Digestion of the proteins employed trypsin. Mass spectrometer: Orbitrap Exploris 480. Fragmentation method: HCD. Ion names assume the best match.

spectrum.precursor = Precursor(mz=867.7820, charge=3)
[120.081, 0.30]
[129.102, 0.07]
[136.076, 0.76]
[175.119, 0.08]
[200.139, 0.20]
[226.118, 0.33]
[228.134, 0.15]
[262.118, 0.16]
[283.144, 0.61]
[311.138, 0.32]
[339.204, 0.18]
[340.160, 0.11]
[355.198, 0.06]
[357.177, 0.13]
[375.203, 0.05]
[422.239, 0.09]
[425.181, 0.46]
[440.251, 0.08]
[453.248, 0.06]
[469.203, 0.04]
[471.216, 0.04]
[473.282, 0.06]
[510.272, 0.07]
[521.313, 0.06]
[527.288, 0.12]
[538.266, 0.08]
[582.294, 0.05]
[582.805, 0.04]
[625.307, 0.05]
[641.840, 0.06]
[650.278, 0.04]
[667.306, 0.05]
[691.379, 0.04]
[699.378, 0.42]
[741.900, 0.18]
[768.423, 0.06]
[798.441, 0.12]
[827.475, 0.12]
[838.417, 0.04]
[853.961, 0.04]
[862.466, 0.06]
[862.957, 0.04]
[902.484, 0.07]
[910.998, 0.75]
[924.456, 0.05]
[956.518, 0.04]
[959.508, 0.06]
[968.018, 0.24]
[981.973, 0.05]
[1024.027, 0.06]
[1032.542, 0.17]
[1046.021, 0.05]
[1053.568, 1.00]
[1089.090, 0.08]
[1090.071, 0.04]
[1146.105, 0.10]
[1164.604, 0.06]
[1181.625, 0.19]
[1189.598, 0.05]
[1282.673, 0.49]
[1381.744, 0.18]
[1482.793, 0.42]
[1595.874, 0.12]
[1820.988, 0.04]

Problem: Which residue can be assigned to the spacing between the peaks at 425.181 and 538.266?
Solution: The spacing comes out at 113.085. That corresponds to leucine or isoleucine (L/I), residue mass 113.084.

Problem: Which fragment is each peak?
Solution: F immonium = 120.081 | Y immonium = 136.076 | y1 = 175.119 | NL-CO internal = 200.139 | PQ internal = 226.118 | NL internal = 228.134 | FN internal = 262.118 | a2 = 283.144 | b2 = 311.138 | PQI internal = 339.204 | NPQ internal = 340.160 | PEK internal = 355.198 | NLE internal = 357.177 | FNL internal = 375.203 | b3 = 425.181 | PQIT internal = 440.251 | NPQI internal = 453.248 | ENPQ internal = 469.203 | NLEN internal = 471.216 | y4 = 473.282 | a4 = 510.272 | y9(2+) = 527.288 | b4 = 538.266 | y10-NH3(2+) = 582.805 | y11(2+) = 641.840 | b5-NH3 = 650.278 | b5 = 667.306 | y12(2+) = 691.379 | y6 = 699.378 | y13(2+) = 741.900 | y14(2+) = 798.441 | y7 = 827.475 | y15-NH3(2+) = 853.961 | y15(2+) = 862.466 | y16-NH3(2+) = 902.484 | y16(2+) = 910.998 | y8 = 956.518 | y17-NH3(2+) = 959.508 | y17(2+) = 968.018 | y18-NH3(2+) = 1024.027 | y18(2+) = 1032.542 | y9 = 1053.568 | y19(2+) = 1089.090 | y20(2+) = 1146.105 | y10-NH3 = 1164.604 | y10 = 1181.625 | y11 = 1282.673 | y12 = 1381.744 | y13 = 1482.793 | y14 = 1595.874 | y16 = 1820.988

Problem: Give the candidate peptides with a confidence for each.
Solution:
- YFNLENPQITVTQPEKPELNAR	very strong, 99%